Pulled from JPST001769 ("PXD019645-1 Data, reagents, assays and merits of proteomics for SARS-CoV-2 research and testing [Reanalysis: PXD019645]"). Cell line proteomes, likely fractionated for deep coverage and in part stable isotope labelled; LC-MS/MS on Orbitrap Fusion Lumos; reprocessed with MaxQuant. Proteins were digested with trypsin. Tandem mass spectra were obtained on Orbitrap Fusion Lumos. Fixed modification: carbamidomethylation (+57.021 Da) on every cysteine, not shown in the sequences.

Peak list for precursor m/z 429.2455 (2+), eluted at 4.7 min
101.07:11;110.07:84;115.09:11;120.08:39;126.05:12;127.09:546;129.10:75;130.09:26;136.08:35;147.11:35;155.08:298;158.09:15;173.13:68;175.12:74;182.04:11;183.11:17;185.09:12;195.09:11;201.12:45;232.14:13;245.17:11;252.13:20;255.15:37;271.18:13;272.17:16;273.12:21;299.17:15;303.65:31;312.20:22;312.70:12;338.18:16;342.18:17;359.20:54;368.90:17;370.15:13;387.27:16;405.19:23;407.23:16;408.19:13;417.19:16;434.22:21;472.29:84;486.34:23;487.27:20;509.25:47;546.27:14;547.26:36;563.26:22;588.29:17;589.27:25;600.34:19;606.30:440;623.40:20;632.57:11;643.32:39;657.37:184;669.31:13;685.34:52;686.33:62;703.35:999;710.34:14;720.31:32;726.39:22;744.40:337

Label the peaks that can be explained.
y7 744.40
y6 657.37
y4 472.29
y1 175.12
a2 173.13
y3 359.20
b2 201.12
y2-NH3 255.15
y7-H2O 726.39
internal-SGQ 273.12
y5 600.34
y3-NH3 342.18
b2-H2O 183.11
y2 272.17
internal-GQL 299.17
y1-NH3 158.09
imm. Q 101.07

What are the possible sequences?
ISGQLSPR
Confidence in the match: 0.99

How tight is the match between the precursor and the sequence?
The error is -0.3 ppm, given a calculated m/z of 429.2456.

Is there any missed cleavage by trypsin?
There are none.

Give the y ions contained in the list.
y1, y2, y3, y4, y5, y6 and y7.

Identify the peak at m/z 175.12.
m/z 175.12 corresponds to y1, i.e. the last residue (R), charge 1+.